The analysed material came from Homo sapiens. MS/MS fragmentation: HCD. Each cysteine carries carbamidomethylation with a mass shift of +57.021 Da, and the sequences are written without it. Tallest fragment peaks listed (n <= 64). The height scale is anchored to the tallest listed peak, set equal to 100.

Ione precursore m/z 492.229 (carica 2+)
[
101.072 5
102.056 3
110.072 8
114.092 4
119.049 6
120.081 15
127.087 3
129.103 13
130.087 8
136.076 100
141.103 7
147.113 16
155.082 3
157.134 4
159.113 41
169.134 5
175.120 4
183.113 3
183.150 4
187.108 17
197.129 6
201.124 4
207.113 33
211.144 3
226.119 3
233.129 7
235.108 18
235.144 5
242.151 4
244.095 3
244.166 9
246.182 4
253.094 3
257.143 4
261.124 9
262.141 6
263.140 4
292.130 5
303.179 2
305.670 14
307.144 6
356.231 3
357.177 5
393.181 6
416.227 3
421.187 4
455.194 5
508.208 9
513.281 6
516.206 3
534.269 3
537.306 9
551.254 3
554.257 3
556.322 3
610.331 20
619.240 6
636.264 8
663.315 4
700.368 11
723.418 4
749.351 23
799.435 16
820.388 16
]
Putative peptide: YALQDMDK - 99%
Calculated mass: 982.4430 Da | Share of listed intensity explained: 47% | Bond coverage: 7 of 7 | Species: Homo sapiens | Precursor neutral mass: 982.443 Da | Residues the ladder does not order: none
Annotated peaks: {"101.072": "immonium Q", "129.103": "y1-H2O", "130.087": "y1-NH3", "136.076": "immonium Y", "147.113": "y1", "207.113": "a2", "235.108": "b2", "242.151": "int. LQ", "244.095": "int. QD", "262.141": "y2", "357.177": "int. LQD", "393.181": "y3", "508.208": "y4", "619.240": "y5-NH3", "636.264": "y5", "749.351": "y6", "820.388": "y7"}